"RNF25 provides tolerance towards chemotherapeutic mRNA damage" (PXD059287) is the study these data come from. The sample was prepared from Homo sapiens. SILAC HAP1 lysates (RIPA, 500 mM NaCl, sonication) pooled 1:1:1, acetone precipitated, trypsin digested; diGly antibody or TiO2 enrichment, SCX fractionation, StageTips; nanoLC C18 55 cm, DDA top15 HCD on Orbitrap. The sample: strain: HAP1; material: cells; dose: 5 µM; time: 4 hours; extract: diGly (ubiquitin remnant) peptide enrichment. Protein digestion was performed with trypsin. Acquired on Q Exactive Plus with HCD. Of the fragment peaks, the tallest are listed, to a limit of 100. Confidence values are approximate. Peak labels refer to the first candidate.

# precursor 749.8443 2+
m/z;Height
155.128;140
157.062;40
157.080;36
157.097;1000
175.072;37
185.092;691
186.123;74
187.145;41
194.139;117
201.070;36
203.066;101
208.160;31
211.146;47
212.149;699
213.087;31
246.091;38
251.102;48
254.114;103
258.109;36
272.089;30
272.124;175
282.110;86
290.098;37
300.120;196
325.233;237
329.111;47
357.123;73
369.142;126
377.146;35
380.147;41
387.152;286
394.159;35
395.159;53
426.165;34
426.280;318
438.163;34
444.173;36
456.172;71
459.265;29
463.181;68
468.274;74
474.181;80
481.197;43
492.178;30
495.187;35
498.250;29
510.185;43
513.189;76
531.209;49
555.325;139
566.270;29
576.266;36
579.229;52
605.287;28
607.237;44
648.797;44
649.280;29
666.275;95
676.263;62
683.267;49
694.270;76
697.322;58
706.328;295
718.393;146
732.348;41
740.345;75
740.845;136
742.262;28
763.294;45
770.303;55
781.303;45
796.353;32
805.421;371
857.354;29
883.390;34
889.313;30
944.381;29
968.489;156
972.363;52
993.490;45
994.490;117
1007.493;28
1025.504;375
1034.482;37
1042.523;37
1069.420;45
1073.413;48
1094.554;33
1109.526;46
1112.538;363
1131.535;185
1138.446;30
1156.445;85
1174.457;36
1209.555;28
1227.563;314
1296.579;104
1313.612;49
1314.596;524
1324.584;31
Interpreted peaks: 155.128 [y1], 212.149 [y2], 325.233 [y3], 426.280 [y4], 555.325 [y5], 718.393 [y6], 805.421 [y7], 968.489 [y8], 1025.504 [y9], 1112.538 [y10], 1227.563 [y11], 1314.596 [y12], 706.328 [y13^2], 185.092 [b2], 272.124 [b3], 387.152 [b4], 474.181 [b5], 531.209 [b6], 694.270 [b7], 781.303 [b8], 1073.413 [b10], 1174.457 [b11], 194.139 [y2-H2O], 1007.493 [y9-H2O], 1209.555 [y11-H2O], 605.287 [y11-H2O^2], 1296.579 [y12-H2O], 648.797 [y12-H2O^2], 697.322 [y13-H2O^2], 254.114 [b3-H2O], 369.142 [b4-H2O], 456.172 [b5-H2O], 676.263 [b7-H2O], 763.294 [b8-H2O], 1156.445 [b11-H2O], 157.097 [a2], 666.275 [a7], 740.845 [parent-H2O^2], 175.072 [int SD-CO], 203.066 [int SD], 251.102 [int YS], 272.089 [int SDS-H2O], 282.110 [int PSD-H2O], 290.098 [int SDS], 300.120 [int PSD], 380.147 [int SYE], 394.159 [int YET], 395.159 [int SGYS], 444.173 [int PSDSG], 481.197 [int SYET], 607.237 [int PSDSGY]
Shortlist:
#1 SPSDSGYSYETIGK(+8.01)	confident
Modifications: a heavy SILAC label on K14
Chemical formula: C58[13C]6H95N13[15N]2O26
Precursor mass error: +1.7 ppm
Taxon: Homo sapiens
Observed mass: 1497.674 Da
Stretches of unproven order: none